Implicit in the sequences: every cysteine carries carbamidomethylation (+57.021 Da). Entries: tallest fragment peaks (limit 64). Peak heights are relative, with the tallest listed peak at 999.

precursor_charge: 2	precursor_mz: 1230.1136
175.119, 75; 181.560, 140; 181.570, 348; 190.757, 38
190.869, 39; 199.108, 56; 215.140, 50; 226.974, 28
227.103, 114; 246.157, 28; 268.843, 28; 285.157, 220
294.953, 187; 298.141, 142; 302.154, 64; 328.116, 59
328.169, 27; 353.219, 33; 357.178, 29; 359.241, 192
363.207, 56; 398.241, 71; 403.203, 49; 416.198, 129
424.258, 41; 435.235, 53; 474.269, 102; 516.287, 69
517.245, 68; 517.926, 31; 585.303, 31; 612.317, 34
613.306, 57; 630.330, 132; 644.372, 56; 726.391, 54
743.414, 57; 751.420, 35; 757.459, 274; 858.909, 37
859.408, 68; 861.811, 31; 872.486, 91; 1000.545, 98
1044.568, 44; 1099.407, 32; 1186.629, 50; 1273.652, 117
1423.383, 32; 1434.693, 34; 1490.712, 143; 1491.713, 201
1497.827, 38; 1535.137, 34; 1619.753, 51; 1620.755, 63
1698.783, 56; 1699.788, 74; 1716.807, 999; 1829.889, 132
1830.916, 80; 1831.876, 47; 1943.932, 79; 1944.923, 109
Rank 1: ITMK[+42.0106]NLPEGCSWQDLK[+42.0106]DLAR
Confidence: 90%
Chemical formula: C106H171N29O34S2
Precursor mass error: +5.8 ppm
Bonds covered: 16 of 19
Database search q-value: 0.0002
Species: Saccharomyces cerevisiae
Marked peaks:
  175.119 y1
  199.108 int PE-CO
  215.140 b2
  227.103 int PE
  246.157 y2
  285.157 int K[+42.0106]N
  302.154 int MK[+42.0106]
  328.169 b3-H2O
  357.178 int QDL
  359.241 y3
  398.241 int K[+42.0106]NL
  403.203 int TMK[+42.0106]
  416.198 int MK[+42.0106]N
  474.269 y4
  516.287 b4
  517.245 int TMK[+42.0106]N
  612.317 b5-H2O
  613.306 b5-NH3
  630.330 b5
  644.372 y5
  726.391 b6-NH3
  743.414 b6
  757.459 y6
  858.909 y14(2+)
  859.408 y14(2+) isotope
  872.486 y7
  1000.545 y8
  1186.629 y9
  1273.652 y10
  1490.712 y12
  1491.713 y12 isotope
  1619.753 y13
  1620.755 y13 isotope
  1698.783 y14-H2O
  1699.788 y14-NH3
  1716.807 y14
  1829.889 y15
  1943.932 y16
  1944.923 y16 isotope

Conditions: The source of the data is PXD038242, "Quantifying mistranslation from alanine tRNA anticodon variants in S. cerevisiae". Organism of origin: Saccharomyces cerevisiae. Sample conditions: material: cells; medium: medium lacking leucine and uracil. Digestion protease: trypsin. Fragmentation was carried out by HCD, with Orbitrap Eclipse as the instrument.